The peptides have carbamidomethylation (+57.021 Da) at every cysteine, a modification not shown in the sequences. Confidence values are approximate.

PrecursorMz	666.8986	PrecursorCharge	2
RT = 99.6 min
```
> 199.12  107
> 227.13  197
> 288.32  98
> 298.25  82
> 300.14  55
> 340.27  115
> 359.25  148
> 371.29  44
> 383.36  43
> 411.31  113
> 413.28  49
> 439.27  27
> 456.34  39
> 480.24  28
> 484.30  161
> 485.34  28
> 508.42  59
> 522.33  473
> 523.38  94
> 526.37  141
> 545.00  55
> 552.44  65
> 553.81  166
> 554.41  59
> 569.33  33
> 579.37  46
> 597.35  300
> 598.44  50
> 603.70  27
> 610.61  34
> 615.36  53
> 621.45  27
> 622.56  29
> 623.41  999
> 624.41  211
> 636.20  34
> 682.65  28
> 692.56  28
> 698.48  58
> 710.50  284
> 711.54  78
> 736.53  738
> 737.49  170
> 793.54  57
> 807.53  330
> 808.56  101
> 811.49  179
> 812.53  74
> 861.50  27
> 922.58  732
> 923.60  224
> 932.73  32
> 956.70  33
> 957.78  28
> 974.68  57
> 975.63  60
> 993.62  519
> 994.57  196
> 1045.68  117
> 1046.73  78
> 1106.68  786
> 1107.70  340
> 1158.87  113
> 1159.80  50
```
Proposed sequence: LILADAITYAIR
Confidence: very high, 99%
Elemental formula: C62H105N15O17; Intensity explained: 89%; Backbone bonds with an ion: 11 of 11; From protein: Probable cytosol aminopeptidase (pepA, Q600J3); Taxon: Mesomycoplasma hyopneumoniae
Annotated peaks:
a2: 199.12
b2: 227.13
y2: 288.32
b3: 340.27
y3: 359.25
a4: 383.36
b4: 411.31
b5-H2O: 508.42
y4: 522.33
y4 isotope: 523.38
b5: 526.37
y10++: 553.81
b6-H2O: 579.37
b6: 597.35
b6 isotope: 598.44
y11++: 610.61
y5: 623.41
y5 isotope: 624.41
b7-H2O: 692.56
b7: 710.50
b7 isotope: 711.54
y6: 736.53
y6 isotope: 737.49
b8-H2O: 793.54
y7: 807.53
y7 isotope: 808.56
b8: 811.49
b8 isotope: 812.53
y8: 922.58
y8 isotope: 923.60
b9-H2O: 956.70
b9: 974.68
y9-H2O: 975.63
y9: 993.62
y9 isotope: 994.57
b10: 1045.68
b10 isotope: 1046.73
y10: 1106.68
y10 isotope: 1107.70
b11: 1158.87
b11 isotope: 1159.80

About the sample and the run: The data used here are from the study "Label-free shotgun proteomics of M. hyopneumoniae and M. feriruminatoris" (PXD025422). Species listed for the study: Mesomycoplasma hyopneumoniae 232 and Mycoplasma feriruminatoris. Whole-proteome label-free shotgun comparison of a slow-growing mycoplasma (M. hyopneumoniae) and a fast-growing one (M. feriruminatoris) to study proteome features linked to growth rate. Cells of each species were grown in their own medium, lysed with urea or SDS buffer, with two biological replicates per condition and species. Recorded for this sample: strain: 232; material: cells; medium: Hayflick medium without glucose with 0.5% sodium pyruvate; time: 48 h growth. Enzyme used for proteolysis: trypsin. The spectra come from LTQ Orbitrap Velos, and fragmentation was by CID. Fragment m/z values are accurate only to about 0.5.